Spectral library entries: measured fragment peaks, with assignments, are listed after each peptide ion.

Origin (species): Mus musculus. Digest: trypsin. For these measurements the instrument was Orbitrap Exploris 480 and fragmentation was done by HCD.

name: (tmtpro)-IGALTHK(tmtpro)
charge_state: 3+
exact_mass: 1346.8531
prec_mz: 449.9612
#peak_mz | Relative intensity | Annotation
120.081 | 51 | 
136.076 | 17 | 
147.113 | 33 | 
150.093 | 16 | 
150.099 | 26 | 
151.096 | 22 | 
156.077 | 99 | 
166.062 | 20 | 
167.093 | 40 | 
175.120 | 30 | 
193.109 | 36 | 
195.088 | 44 | 
197.129 | 37 | internal LT-H2O
211.120 | 32 | internal TH-CO
215.140 | 22 | internal LT
221.104 | 38 | internal TH-H2O
222.088 | 31 | 
229.168 | 18 | 
230.164 | 17 | 
230.171 | 252 | 
232.178 | 31 | 
233.181 | 58 | 
239.115 | 118 | internal TH
242.151 | 29 | internal GAL
257.125 | 21 | 
266.162 | 19 | 
272.193 | 22 | 
279.179 | 21 | 
285.689 | 26 | 
290.185 | 19 | 
294.694 | 450 | y(2)(2+)
296.206 | 21 | 
297.202 | 24 | 
305.215 | 293 | cleaved tag
323.226 | 16 | 
341.206 | 15 | 
345.219 | 80 | y(3)(2+)
354.900 | 18 | 
358.249 | 16 | 
372.911 | 428 | 
381.251 | 32 | 
388.289 | 142 | 
390.306 | 103 | a(1)
390.891 | 16 | 
390.921 | 32 | 
401.760 | 16 | y(4)(2+)
404.284 | 25 | 
406.300 | 15 | 
418.300 | 242 | b(1)
427.244 | 28 | 
432.257 | 36 | 
433.262 | 36 | 
434.262 | 40 | 
434.297 | 32 | y(1)-NH3
452.265 | 18 | 
461.307 | 27 | 
465.791 | 25 | y(6)(2+)
466.293 | 37 | 
473.306 | 32 | 
475.322 | 435 | b(2)
478.642 | 16 | 
518.365 | 235 | a(3)
522.834 | 20 | 
533.306 | 23 | 
535.310 | 19 | 
545.357 | 15 | 
546.360 | 999 | b(3)
560.358 | 18 | 
570.370 | 22 | y(2)-H2O
588.382 | 360 | y(2)
594.369 | 44 | 
594.870 | 53 | 
596.374 | 24 | 
596.877 | 60 | 
597.378 | 104 | 
631.450 | 106 | a(4)
659.444 | 408 | b(4)
671.416 | 16 | y(3)-H2O
672.422 | 26 | 
689.429 | 106 | y(3)
716.466 | 27 | 
716.503 | 28 | 
717.468 | 31 | 
732.498 | 30 | a(5)
733.498 | 31 | 
742.482 | 104 | b(5)-H2O
743.439 | 19 | 
760.492 | 176 | b(5)
802.513 | 33 | y(4)
930.573 | 42 | y(6)
931.577 | 43 | y(6) iso1
1021.613 | 18 | 
1027.594 | 18 | 
1028.594 | 28 | 
1032.616 | 18 | 
1034.615 | 25 | 
1036.626 | 22 | 
1037.629 | 37 | 
1040.629 | 35 | 
1115.332 | 15 | 
Reliability: 95%

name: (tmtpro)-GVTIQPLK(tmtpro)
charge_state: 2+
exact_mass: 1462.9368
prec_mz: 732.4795
#peak_mz | Relative intensity | Annotation
120.081 | 58 | 
136.076 | 43 | 
141.103 | 15 | 
173.150 | 27 | 
175.120 | 69 | 
179.170 | 31 | 
183.150 | 15 | 
201.124 | 14 | internal VT
209.104 | 37 | 
219.148 | 14 | 
230.171 | 281 | 
232.178 | 32 | 
233.182 | 115 | 
233.188 | 22 | 
242.151 | 16 | internal IQ
246.157 | 90 | 
248.195 | 19 | 
258.146 | 15 | 
305.216 | 213 | cleaved tag
334.243 | 25 | a(1)
343.200 | 19 | internal TIQ
348.259 | 18 | 
357.252 | 14 | 
362.237 | 177 | b(1)
376.253 | 23 | 
388.290 | 72 | 
404.285 | 37 | 
406.265 | 17 | 
418.302 | 27 | 
432.296 | 16 | 
433.311 | 114 | a(2)
436.746 | 18 | 
450.319 | 16 | 
451.322 | 482 | y(1)
461.307 | 275 | b(2)
468.284 | 18 | 
486.308 | 14 | 
500.324 | 19 | 
504.333 | 26 | 
506.341 | 41 | 
518.329 | 56 | 
522.360 | 40 | 
534.359 | 40 | a(3)
544.344 | 87 | b(3)-H2O
548.376 | 44 | 
562.355 | 470 | b(3)
564.335 | 19 | 
564.407 | 83 | y(2)
574.391 | 18 | 
579.383 | 18 | 
595.396 | 14 | 
603.417 | 16 | 
617.375 | 23 | 
619.415 | 16 | 
629.434 | 19 | 
631.413 | 26 | 
635.444 | 25 | 
643.451 | 18 | y(3)-H2O
647.444 | 116 | a(4)
648.380 | 17 | 
657.428 | 119 | b(4)-H2O
659.445 | 18 | 
660.457 | 19 | 
661.460 | 999 | y(3)
662.429 | 15 | 
675.439 | 389 | b(4)
692.466 | 112 | 
714.451 | 16 | 
723.968 | 31 | p-NH3(2+)
726.449 | 14 | 
735.424 | 35 | 
759.474 | 21 | 
771.509 | 110 | y(4)-H2O
772.491 | 182 | y(4)-NH3
775.503 | 127 | a(5)
785.488 | 15 | b(5)-H2O
789.519 | 133 | y(4)
802.497 | 14 | 
803.499 | 633 | b(5)
900.553 | 26 | b(6)
902.605 | 63 | y(5)
985.640 | 39 | y(6)-H2O
1003.653 | 92 | y(6)
1013.636 | 62 | b(7)
1102.725 | 20 | y(7)
1159.744 | 35 | 
1231.785 | 16 | 
1234.790 | 34 | 
1284.804 | 18 | 
1285.694 | 16 | 
1285.796 | 26 | 
1288.810 | 16 | 
1291.815 | 26 | 
1301.825 | 37 | 
1302.708 | 23 | 
1302.818 | 130 | 
1303.816 | 165 | 
1306.825 | 111 | 
1307.831 | 186 | 
1308.833 | 241 | 
Reliability: 99%

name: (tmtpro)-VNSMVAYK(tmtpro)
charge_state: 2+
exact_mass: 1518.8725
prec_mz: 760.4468
#peak_mz | Relative intensity | Annotation
136.076 | 84 | imm(Y)
161.531 | 43 | 
173.151 | 73 | 
175.120 | 68 | 
179.171 | 79 | 
198.933 | 45 | 
202.082 | 40 | internal NS
229.169 | 42 | 
230.171 | 610 | 
232.178 | 82 | 
233.181 | 145 | 
233.188 | 64 | 
248.195 | 150 | 
251.205 | 56 | 
304.231 | 55 | 
305.215 | 664 | cleaved tag
333.125 | 53 | internal NSM
376.289 | 339 | a(1)
388.289 | 179 | 
390.305 | 93 | 
404.285 | 727 | b(1)
418.301 | 168 | 
432.193 | 76 | internal NSMV
433.275 | 114 | 
446.868 | 47 | 
451.322 | 999 | y(1)
464.879 | 50 | 
474.861 | 40 | 
490.334 | 64 | a(2)
498.797 | 46 | 
503.230 | 57 | 
518.328 | 247 | b(2)
522.360 | 78 | 
524.288 | 53 | 
531.385 | 54 | 
533.328 | 448 | 
534.332 | 522 | 
537.555 | 40 | 
546.360 | 51 | 
550.391 | 40 | 
564.407 | 51 | 
577.366 | 129 | a(3)
578.823 | 55 | 
587.348 | 55 | b(3)-H2O
587.828 | 76 | 
589.329 | 76 | 
605.361 | 511 | b(3)
605.411 | 42 | 
614.386 | 720 | y(2)
619.423 | 184 | 
625.354 | 124 | 
646.412 | 244 | 
647.416 | 685 | 
660.445 | 59 | 
685.424 | 957 | y(3)
708.406 | 277 | a(4)
711.929 | 59 | 
712.929 | 62 | 
718.391 | 137 | b(4)-H2O
725.417 | 41 | 
727.471 | 49 | 
732.506 | 136 | 
736.402 | 850 | b(4)
751.933 | 117 | p-NH3(2+)
784.493 | 382 | y(4)
795.435 | 57 | 
807.477 | 220 | a(5)
817.461 | 51 | b(5)-H2O
835.471 | 982 | b(5)
855.527 | 42 | 
859.529 | 108 | 
878.513 | 46 | a(6)
906.507 | 707 | b(6)
915.533 | 131 | y(5)
958.501 | 74 | 
1002.566 | 144 | y(6)
1030.500 | 48 | 
1038.992 | 44 | 
1041.580 | 96 | a(7)
1069.572 | 312 | b(7)
1099.589 | 50 | y(7)-NH3
1116.611 | 291 | y(7)
1215.681 | 90 | 
1272.704 | 49 | 
1290.725 | 86 | 
1340.737 | 58 | 
1341.715 | 55 | 
1342.724 | 62 | 
1345.743 | 76 | 
1347.744 | 64 | 
1357.759 | 116 | 
1358.754 | 386 | 
1359.749 | 522 | 
1362.763 | 350 | 
1363.763 | 507 | 
1364.767 | 598 | 
1365.769 | 671 | 
1417.829 | 56 | 
1451.830 | 46 | 
1464.291 | 50 | 
Reliability: 99%

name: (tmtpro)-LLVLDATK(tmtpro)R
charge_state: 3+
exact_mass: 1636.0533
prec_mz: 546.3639
#peak_mz | Relative intensity | Annotation
120.082 | 179 | 
136.077 | 522 | 
151.097 | 81 | 
157.098 | 191 | 
157.109 | 63 | y(1)-H2O
158.094 | 140 | y(1)-NH3
173.151 | 87 | 
175.120 | 840 | y(1)
202.109 | 90 | 
216.136 | 104 | 
230.172 | 346 | 
232.179 | 68 | 
233.182 | 89 | 
276.169 | 142 | 
305.216 | 674 | cleaved tag
321.701 | 63 | 
335.699 | 112 | 
346.152 | 121 | 
388.291 | 486 | 
390.260 | 894 | y(4)(2+)
390.306 | 279 | a(1)
400.222 | 121 | 
405.212 | 76 | 
418.302 | 797 | b(1)
450.281 | 65 | 
451.323 | 242 | 
456.271 | 80 | 
461.307 | 106 | 
468.282 | 240 | 
489.339 | 67 | 
503.392 | 72 | a(2)
518.366 | 148 | 
531.387 | 579 | b(2)
533.330 | 140 | 
534.256 | 187 | 
581.367 | 243 | 
590.399 | 122 | y(2)-NH3
610.393 | 70 | y(8)(2+)
618.376 | 94 | 
619.375 | 164 | 
621.383 | 87 | 
622.384 | 169 | 
623.388 | 222 | 
624.393 | 320 | 
630.456 | 406 | b(3)
650.382 | 78 | 
656.378 | 101 | 
657.380 | 124 | 
676.107 | 62 | 
694.452 | 243 | 
695.454 | 285 | 
697.320 | 280 | 
704.458 | 126 | 
730.462 | 74 | 
732.467 | 78 | 
732.969 | 106 | 
737.976 | 105 | 
738.472 | 223 | 
738.973 | 454 | 
740.476 | 475 | 
740.978 | 647 | 
741.480 | 999 | 
741.941 | 70 | 
743.542 | 111 | b(4)
753.432 | 62 | 
754.434 | 128 | 
779.512 | 198 | y(4)
858.569 | 395 | b(5)
894.540 | 186 | y(5)
951.577 | 62 | 
990.602 | 68 | y(6)-NH3
1007.624 | 264 | y(6)
1063.656 | 75 | 
1065.660 | 81 | 
1106.691 | 218 | y(7)
1192.626 | 76 | 
1219.775 | 208 | y(8)
1244.758 | 65 | 
1252.789 | 116 | 
1253.791 | 141 | 
1298.781 | 67 | 
1299.779 | 80 | 
1305.801 | 96 | 
1306.802 | 111 | 
1308.806 | 106 | 
1310.808 | 180 | 
1312.806 | 172 | 
1314.798 | 267 | 
1316.801 | 302 | 
1321.822 | 100 | 
1322.822 | 279 | 
1324.828 | 443 | 
1326.836 | 751 | 
1328.835 | 674 | 
1345.798 | 82 | 
1348.816 | 72 | 
1350.816 | 107 | 
1352.826 | 109 | 
1355.834 | 146 | 
1357.835 | 96 | 
Reliability: 99%